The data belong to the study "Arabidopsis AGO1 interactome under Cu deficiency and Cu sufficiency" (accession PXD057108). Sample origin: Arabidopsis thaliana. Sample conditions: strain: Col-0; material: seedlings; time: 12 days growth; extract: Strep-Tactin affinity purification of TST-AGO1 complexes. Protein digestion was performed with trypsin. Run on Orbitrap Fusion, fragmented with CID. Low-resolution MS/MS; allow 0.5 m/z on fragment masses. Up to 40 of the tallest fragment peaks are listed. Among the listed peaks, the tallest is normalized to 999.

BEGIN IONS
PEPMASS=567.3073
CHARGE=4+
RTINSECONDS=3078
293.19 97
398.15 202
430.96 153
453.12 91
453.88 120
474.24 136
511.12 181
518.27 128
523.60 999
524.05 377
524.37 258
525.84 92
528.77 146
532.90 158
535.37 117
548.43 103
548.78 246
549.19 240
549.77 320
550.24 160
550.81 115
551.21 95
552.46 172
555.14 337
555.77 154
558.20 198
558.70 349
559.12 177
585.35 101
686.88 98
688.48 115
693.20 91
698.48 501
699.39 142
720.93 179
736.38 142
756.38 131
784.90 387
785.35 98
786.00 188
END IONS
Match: TIRVDIPVDKYPNYNFVGR
Reliability: 0.90
Competing matches: n/a
PTMs: none
Molecular formula: C104H160N28O29
Calculated monoisotopic mass: 2265.1906 Da
Share of listed intensity explained: 30%
Bond coverage: 5 of 18
Order not fixed by the main ion series: T1-D5, D9-N13, Y14-R19
Peaks accounted for:
* 686.88 = y11^2+
* 736.38 = y12^2+
* 784.90 = y13^2+
* 523.60 = y13^3+
* 585.35 = b5
* 293.19 = b5^2+
* 698.48 = b6
* 756.38 = b13^2+